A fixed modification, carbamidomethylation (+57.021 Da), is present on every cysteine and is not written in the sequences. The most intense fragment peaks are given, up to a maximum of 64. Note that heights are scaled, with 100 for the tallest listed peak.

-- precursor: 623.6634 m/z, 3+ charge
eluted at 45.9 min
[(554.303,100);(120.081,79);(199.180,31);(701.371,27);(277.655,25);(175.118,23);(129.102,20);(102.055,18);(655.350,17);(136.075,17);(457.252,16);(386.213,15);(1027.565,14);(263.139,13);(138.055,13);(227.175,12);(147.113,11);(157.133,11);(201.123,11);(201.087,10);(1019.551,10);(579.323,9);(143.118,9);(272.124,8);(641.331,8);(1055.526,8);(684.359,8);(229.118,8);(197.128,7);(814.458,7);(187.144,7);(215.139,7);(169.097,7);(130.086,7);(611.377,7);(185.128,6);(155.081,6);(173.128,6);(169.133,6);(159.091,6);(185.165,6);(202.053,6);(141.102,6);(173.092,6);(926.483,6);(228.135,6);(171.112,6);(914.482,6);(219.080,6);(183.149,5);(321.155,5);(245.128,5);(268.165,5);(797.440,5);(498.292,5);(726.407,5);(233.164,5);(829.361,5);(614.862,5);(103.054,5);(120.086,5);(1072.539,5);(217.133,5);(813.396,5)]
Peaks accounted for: [(554.303, "y6"), (120.081, "immonium F"), (199.180, "a2"), (701.371, "y7"), (277.655, "y6(2+)"), (175.118, "y1"), (102.055, "immonium E"), (457.252, "y5"), (386.213, "y4"), (227.175, "b2"), (157.133, "int. IA-28"), (201.123, "int. LD-28"), (201.087, "int. AE"), (272.124, "int. AEA"), (1055.526, "b10"), (229.118, "int. LD"), (814.458, "y8"), (169.097, "int. PA"), (611.377, "b6"), (185.128, "int. IA"), (155.081, "int. GP"), (141.102, "int. PA-28"), (173.092, "int. AE-28"), (926.483, "b9"), (245.128, "int. FP"), (797.440, "b8"), (498.292, "b5"), (726.407, "b7"), (1072.539, "y10"), (217.133, "int. FP-28"), (813.396, "y16-17(2+)")]
Likeliest peptide: LIAEALDAEEIFPAGPGR
Match probability: 99%
Modifications: none
Molecular formula: C84H133N21O27
Calculated monoisotopic mass: 1867.9680 Da
Backbone bonds with an ion: 12 of 17
Neutral mass: 1867.968 Da
Residues whose order the peaks leave open: A3-A5, G15-G17

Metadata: The sample: organism: Homo sapiens; material: ancient dental calculus; protein fraction: insoluble (GuHCl). The peptides come from proteins digested with trypsin.